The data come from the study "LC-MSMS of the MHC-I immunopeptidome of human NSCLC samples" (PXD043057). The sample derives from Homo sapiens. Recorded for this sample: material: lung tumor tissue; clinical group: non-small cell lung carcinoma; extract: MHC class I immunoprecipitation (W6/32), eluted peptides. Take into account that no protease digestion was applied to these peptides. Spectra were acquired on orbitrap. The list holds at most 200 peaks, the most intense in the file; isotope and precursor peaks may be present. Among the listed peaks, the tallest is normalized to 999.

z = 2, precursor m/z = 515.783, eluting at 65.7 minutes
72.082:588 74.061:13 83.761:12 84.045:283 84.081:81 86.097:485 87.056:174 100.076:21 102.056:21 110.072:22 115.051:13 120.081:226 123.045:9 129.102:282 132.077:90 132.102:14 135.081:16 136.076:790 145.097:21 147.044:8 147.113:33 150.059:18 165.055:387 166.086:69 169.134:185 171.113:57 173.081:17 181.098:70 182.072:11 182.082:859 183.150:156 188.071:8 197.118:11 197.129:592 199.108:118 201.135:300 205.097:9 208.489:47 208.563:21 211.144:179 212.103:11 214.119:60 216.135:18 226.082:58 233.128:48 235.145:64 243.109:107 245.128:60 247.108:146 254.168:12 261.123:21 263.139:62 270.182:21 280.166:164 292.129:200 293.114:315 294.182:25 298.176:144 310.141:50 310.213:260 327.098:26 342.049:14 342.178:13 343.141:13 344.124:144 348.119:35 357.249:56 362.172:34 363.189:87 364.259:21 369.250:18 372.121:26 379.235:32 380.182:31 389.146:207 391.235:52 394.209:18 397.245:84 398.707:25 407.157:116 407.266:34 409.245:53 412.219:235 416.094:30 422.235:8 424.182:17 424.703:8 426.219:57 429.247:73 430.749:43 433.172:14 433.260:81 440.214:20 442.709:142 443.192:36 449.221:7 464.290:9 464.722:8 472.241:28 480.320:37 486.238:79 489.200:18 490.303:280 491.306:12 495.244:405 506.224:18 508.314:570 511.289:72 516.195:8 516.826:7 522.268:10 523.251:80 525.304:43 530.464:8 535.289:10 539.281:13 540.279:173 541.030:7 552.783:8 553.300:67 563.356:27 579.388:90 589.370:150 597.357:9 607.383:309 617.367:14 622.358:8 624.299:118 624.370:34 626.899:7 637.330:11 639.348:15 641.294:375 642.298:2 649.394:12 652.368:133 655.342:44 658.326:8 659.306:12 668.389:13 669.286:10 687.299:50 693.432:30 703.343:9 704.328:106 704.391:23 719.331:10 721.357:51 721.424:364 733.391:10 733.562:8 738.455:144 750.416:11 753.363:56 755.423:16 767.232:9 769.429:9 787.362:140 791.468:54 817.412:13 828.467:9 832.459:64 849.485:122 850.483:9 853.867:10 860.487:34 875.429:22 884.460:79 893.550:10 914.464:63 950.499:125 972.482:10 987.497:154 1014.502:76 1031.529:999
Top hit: VPIPTVNQY, high, 99%
Modifications: none; Theoretical neutral mass: 1029.5495 Da; Share of listed intensity explained: 55%; Cleavages seen: 7 of 8; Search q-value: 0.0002; Source protein: Sterol O-acyltransferase 1 (SOAT1, P35610); Position in protein: 289-297; Precursor neutral mass: 1029.551 Da; Order not fixed by the main ion series: V1-P2
Identified fragments: imm V (72.082), imm T (74.061), imm Q-NH3 (84.045), imm L/I (86.097), imm N (87.056), imm Y (136.076), a2 (169.134), internal PT-CO (171.113), internal PT-H2O (181.098), y1 (182.082), internal PI-CO (183.150), b2 (197.129), internal PT (199.108), internal PI (211.144), internal VN (214.119), internal NQ (243.109), internal PTV-H2O (280.166), y2-H2O (292.129), y2-NH3 (293.114), internal PTV (298.176), y2 (310.141), b3 (310.213), internal VNQ (342.178), y3-NH3 (407.157), b4 (407.266), internal PIPT (409.245), internal PTVN (412.219), y3 (424.182), a5 (480.320), b5-H2O (490.303), b5-H2O iso1 (491.306), y4-NH3 (506.224), b5 (508.314), y4 (523.251), internal PTVNQ (540.279), a6 (579.388), b6-H2O (589.370), b6 (607.383), internal PIPTVN (622.358), y5 (624.299), a7 (693.432), y6-H2O (703.343), y6-NH3 (704.328), y6 (721.357), b7 (721.424), y7-NH3 (817.412), b8-NH3 (832.459), b8 (849.485), b8 iso1 (850.483), y8-NH3 (914.464)